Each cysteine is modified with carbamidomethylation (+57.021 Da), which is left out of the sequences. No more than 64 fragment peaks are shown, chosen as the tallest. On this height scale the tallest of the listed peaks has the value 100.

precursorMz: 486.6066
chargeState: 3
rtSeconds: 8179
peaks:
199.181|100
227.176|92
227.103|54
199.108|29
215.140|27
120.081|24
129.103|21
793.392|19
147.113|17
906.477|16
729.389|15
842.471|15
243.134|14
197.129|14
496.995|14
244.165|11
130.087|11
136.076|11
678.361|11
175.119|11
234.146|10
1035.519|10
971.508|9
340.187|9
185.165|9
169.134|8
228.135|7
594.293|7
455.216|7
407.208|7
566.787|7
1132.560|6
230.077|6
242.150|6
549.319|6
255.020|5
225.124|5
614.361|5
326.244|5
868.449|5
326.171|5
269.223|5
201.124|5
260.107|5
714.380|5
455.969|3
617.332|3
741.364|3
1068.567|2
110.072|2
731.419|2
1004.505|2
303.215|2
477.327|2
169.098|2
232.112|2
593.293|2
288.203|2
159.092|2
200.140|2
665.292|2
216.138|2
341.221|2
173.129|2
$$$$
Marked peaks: 199.181 [a2], 227.176 [b2], 227.103 [internal PE], 199.108 [internal PE-CO], 215.140 [internal EI-CO], 129.103 [y1-H2O], 793.392 [y6], 147.113 [y1], 906.477 [y7], 729.389 [y6-CH4SO], 842.471 [y7-CH4SO], 243.134 [internal EI], 197.129 [internal VP], 130.087 [y1-NH3], 678.361 [y5], 1035.519 [y8], 340.187 [internal PEI], 169.134 [internal VP-CO], 455.216 [internal PEID], 566.787 [y9++], 1132.560 [y9], 549.319 [y4], 225.124 [internal EI-H2O], 614.361 [y5-CH4SO], 326.244 [b3], 326.171 [internal VPE], 1068.567 [y9-CH4SO], 303.215 [y2]
Likeliest peptide: LLVPEIDEVM[Oxidation]RK
Conf.: 0.99
Other candidates: none close
Mods: oxidation on M10
Monoisotopic mass: 1456.7960 Da
Precursor mass error: +1.4 ppm
Organism: Homo sapiens
Observed mass: 1456.798 Da

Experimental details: Organism(s): Homo sapiens. Experimental condition: strain: HEK293T; material: cells; method: Q Exactive, data-dependent MS/MS. The digestion used trypsin. Fragmentation | HCD.